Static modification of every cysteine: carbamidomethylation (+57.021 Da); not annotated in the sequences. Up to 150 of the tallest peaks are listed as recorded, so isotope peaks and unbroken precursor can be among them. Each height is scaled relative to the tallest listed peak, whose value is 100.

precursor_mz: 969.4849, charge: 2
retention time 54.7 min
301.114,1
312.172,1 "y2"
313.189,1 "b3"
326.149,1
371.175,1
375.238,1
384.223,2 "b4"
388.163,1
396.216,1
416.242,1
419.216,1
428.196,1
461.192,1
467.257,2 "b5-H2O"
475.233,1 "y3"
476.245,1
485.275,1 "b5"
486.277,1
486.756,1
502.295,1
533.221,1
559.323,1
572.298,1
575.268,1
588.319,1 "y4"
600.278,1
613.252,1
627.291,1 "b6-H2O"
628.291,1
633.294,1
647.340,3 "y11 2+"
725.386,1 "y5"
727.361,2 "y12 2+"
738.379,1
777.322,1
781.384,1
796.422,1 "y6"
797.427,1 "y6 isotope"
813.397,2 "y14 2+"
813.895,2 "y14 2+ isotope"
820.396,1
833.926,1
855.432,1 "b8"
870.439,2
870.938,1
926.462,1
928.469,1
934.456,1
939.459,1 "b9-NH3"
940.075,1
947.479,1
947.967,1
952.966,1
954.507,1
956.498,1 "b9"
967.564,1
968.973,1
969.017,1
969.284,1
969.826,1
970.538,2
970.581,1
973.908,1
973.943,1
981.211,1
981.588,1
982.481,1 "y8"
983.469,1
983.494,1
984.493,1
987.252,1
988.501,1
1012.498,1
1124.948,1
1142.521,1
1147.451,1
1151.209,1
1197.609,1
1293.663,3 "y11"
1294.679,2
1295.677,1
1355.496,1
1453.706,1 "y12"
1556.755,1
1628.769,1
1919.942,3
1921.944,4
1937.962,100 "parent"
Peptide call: AQIATCPITGEAHLYHR
How sure: 0.90
Molecular formula: C84H132N26O25S; Theoretical neutral mass: 1936.9578 Da; Error: -1.3 ppm; Share of listed intensity explained: 68%; Bond coverage: 11 of 16; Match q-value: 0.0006; Source protein: Large ribosomal subunit protein bL32 (rpmF, A5FM90); Protein positions: 25-41

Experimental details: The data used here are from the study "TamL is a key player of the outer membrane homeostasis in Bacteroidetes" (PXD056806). Sample organism: Flavobacterium johnsoniae. Conditions of this sample: medium: CYE medium. Digest: trypsin. Instrument of acquisition: timsTOF Pro.